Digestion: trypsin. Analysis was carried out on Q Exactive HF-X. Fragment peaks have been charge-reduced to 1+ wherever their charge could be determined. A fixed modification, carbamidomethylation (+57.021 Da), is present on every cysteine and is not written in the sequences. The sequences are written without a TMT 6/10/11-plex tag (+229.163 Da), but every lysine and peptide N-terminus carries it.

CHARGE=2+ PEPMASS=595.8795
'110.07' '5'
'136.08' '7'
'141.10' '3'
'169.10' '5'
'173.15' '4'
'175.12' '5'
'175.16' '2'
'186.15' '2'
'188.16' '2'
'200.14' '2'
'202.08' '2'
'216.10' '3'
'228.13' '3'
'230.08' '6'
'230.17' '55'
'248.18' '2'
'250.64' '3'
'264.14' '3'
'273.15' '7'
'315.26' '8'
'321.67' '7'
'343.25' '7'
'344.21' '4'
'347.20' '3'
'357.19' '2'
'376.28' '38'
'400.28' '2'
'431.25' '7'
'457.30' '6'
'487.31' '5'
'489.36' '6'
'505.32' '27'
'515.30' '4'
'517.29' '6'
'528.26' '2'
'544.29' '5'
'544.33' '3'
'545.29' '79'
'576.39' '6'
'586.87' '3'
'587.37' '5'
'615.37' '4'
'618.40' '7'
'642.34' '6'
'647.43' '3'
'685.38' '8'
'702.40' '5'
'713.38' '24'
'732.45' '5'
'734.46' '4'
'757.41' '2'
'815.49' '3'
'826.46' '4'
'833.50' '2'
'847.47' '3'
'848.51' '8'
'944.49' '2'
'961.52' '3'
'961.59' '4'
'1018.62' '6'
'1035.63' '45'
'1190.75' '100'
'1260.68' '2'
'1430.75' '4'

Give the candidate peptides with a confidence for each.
{"LNSASLK": "near certain"}

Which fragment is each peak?
p (1190.75), intact tag (230.17), y1 (376.28), y6 (848.51), a1 (315.26), b1 (343.25), y3 (576.39), b2 (457.30), y2 (489.36), b5 (702.40), p-NH3++ (587.37), y5 (734.46), b4 (615.37), p-H2O++ (586.87), y4 (647.43), b3 (544.33), b6 (815.49)

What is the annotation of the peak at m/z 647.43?
m/z 647.43 = y4; the last 4 residues (ASLK), charge 1+.

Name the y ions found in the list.
y1, y2, y3, y4, y5 and y6.